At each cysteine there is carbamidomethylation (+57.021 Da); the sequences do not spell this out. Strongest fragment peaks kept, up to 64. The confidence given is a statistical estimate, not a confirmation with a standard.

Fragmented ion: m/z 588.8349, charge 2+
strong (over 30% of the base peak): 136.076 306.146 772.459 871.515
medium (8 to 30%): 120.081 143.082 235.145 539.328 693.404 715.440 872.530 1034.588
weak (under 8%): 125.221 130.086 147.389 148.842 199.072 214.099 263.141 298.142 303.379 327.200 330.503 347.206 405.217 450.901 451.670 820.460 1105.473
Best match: (+43.01)-VYVGGLVEGIK - 40%
Peak labels:
y7: 715.44
y8: 772.46
y9: 871.52
y10: 1034.59
b1: 143.08
b2: 306.15
b3: 405.22
y1-NH3: 130.09
int YV-CO: 235.15
int YV: 263.14
Y immonium: 136.08

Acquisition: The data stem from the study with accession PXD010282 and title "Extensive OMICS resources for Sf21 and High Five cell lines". The study covers Spodoptera frugiperda and Trichoplusia ni. Sample conditions: strain: High Five; material: cells; extract: tryptic peptides, high pH reversed-phase prefractionated; method: MaxQuant Andromeda peak list, HCD FTMS. The sample was digested using trypsin. The software merged each recognised isotope cluster into one peak at charge 1.